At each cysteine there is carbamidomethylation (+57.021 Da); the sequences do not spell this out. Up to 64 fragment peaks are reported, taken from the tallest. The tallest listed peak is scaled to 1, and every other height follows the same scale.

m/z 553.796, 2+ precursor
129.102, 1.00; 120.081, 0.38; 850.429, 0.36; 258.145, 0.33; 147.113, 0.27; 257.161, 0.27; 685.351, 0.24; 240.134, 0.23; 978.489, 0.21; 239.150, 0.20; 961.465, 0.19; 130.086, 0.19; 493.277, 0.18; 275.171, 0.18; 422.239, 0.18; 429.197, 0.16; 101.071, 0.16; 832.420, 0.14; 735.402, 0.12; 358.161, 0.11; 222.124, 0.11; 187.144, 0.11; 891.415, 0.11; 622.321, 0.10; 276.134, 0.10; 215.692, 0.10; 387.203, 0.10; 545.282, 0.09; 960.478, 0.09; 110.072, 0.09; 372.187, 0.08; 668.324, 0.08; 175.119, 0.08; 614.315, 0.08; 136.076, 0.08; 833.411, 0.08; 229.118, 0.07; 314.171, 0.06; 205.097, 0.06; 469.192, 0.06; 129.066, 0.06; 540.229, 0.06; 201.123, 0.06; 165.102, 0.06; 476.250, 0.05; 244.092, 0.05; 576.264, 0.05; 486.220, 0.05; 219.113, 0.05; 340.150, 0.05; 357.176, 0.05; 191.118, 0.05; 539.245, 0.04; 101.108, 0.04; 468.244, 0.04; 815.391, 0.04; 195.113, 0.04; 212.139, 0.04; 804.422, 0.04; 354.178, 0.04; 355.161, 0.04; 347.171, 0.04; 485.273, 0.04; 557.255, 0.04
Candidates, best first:
1. KQDLEAFQK, confident, 99%
Chemical formula: C49H79N13O16 | Calculated monoisotopic mass: 1105.5768 Da | Precursor neutral mass: 1105.577 Da
Matched peaks:
147.113	y1
275.171	y2
422.239	y3
493.277	y4
622.321	y5
735.402	y6
850.429	y7
978.489	y8
257.161	b2
372.187	b3
485.273	b4
614.315	b5
685.351	b6
832.420	b7
960.478	b8
129.102	y1-H2O
130.086	y1-NH3
258.145	y2-NH3
476.250	y4-NH3
833.411	y7-NH3
961.465	y8-NH3
239.150	b2-H2O
240.134	b2-NH3
354.178	b3-H2O
355.161	b3-NH3
468.244	b4-NH3
668.324	b6-NH3
815.391	b7-NH3
101.108	a1
804.422	a7
545.282	prec-NH3^2
191.118	internal AF-CO
201.123	internal DL-CO
219.113	internal AF
229.118	internal DL
244.092	internal QD
276.134	internal FQ
314.171	internal LEA
340.150	internal DLE-H2O
347.171	internal AFQ
357.176	internal QDL
358.161	internal DLE
429.197	internal DLEA
486.220	internal QDLE
101.071	imm. Q
120.081	imm. F

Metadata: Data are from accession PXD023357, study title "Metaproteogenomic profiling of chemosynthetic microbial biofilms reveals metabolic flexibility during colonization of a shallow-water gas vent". Sample conditions: organism: microbial mat metagenome (Epsilon- and Gammaproteobacteria); material: filamentous microbial biofilm; setting: shallow-water marine gas vent, about 3 m depth; extract: total protein, Laemmli buffer and urea, in-gel trypsin digest; method: label-free nanoLC-MS/MS, C18, Q Exactive HF, data-dependent acquisition. Protein digestion was performed with trypsin.